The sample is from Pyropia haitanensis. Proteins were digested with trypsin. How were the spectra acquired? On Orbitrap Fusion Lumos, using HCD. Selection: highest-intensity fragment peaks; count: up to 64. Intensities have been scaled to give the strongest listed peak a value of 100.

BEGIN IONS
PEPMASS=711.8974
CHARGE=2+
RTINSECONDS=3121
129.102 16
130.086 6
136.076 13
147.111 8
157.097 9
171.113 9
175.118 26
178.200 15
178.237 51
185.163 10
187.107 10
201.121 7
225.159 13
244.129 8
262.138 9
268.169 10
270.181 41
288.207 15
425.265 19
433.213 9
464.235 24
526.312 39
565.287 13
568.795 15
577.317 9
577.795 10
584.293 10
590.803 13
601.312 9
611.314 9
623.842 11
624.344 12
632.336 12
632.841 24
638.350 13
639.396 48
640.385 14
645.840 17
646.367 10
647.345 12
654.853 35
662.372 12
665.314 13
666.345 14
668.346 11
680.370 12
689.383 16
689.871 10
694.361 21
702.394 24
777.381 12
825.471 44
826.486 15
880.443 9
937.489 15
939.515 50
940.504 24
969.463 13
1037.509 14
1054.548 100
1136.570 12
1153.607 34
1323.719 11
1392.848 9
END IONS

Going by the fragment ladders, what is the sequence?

Precursor m/z 711.8974, charge 2+, neutral mass 1421.780 Da.

y series | from C-terminus | start H2O + H+ (19.018):
y1 175.118: +156.100 = R
y2 288.207: +113.089 = L/I
y3 425.265: +137.058 = H
y4 526.312: +101.047 = T
y5 639.396: +113.084 = L/I
y6 825.471: +186.075 = W
y7 939.515: +114.044 = N
y8 1054.548: +115.033 = D
y9 1153.607: +99.059 = V
y11 1323.719: +170.112 = a gap (could be A + V, or G + L/I, in either order)
MH+ exceeds the last y ion by 99.07, corresponding to V

The b ladder begins at 1.007 (a proton) and is read from the N-terminus:
b 157.097: +156.090 = a gap (could be R, or G + V, in either order)
b 270.181: +113.084 = L/I

From b 157.097, y 1323.719 and the neutral mass: 57.02 = G

VGLVDNWLTHIR matches; calculated mass 1421.778 Da. Caveat: nothing in these steps tells L from I.

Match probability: 99%
Fragment matches:
129.10 → a2
157.10 → b2
171.11 → internal GL
175.12 → y1
270.18 → b3
288.21 → y2
425.27 → y3
526.31 → y4
568.80 → y9-NH3^2
577.32 → y9^2
639.40 → y5
662.37 → y11^2
825.47 → y6
880.44 → b8-NH3
939.52 → y7
1037.51 → y8-NH3
1054.55 → y8
1136.57 → y9-NH3
1153.61 → y9
1323.72 → y11